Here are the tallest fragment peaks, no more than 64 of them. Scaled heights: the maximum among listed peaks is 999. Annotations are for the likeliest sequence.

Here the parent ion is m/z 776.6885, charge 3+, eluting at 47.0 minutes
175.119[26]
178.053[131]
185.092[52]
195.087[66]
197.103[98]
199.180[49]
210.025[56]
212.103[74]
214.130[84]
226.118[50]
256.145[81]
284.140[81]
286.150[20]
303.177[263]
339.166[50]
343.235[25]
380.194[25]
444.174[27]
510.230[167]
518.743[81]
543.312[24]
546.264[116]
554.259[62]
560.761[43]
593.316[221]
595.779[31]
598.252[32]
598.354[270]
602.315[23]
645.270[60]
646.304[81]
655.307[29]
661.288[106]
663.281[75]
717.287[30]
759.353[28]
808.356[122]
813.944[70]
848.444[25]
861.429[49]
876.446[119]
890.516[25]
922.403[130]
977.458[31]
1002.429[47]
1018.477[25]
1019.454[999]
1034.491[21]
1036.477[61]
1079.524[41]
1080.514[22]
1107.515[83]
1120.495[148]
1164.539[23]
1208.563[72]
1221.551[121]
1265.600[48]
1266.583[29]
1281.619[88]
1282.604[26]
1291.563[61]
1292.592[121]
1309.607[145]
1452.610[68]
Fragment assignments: 175.119 is y1 +R; 303.177 is y2 +Q; 546.264 is y4 +QD; 661.288 is y5 +D; 808.356 is y6 +F; 922.403 is y7 +N; 1019.454 is y8 +P; 510.230 is y8²⁺; 1120.495 is y9 +T; 560.761 is y9²⁺; 1221.551 is y10 +T; 1292.592 is y11 +A; 1452.610 is y12 +C(+57.02); 214.130 is b2 +GR; 593.316 is b6; 876.446 is b8 +PW; 1036.477 is b9 +C(+57.02); 518.743 is b9²⁺; 1107.515 is b10 +A; 554.259 is b10²⁺; 1208.563 is b11 +T; 1309.607 is b12 +T; 655.307 is b12²⁺; 286.150 is y2-NH3; 1002.429 is y8-NH3; 197.103 is b2-NH3; 1018.477 is b9-H2O; 595.779 is b11-H2O²⁺; 646.304 is b12-H2O²⁺; 1079.524 is a10; 1281.619 is a12; 1164.539 is precursor²⁺; 212.103 is PN internal; 226.118 is PQ internal; 256.145 is PW-CO internal; 284.140 is PW internal; 380.194 is PGPQ internal; 717.287 is PNFDQD internal
Likeliest peptide: GRPGPQPWC(+57.02)ATTPNFDQDQR (confident)
Mods: carbamidomethylation on C9 | Monoisotopic mass: 2327.0502 Da | Mass error: -2.8 ppm | Matched intensity: 75% | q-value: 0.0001 | Protein match: Coagulation factor XII (F12, P00748) | Taxon: Homo sapiens | Observed mass: 2327.044 Da

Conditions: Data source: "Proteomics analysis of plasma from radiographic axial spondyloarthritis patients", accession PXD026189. Origin (species): Homo sapiens. Recorded for this sample: material: depleted plasma; treatment: adalimumab; clinical group: axial spondyloarthritis, non-responder. Peptides were produced with trypsin as the protease. The peptides were measured on Q Exactive HF.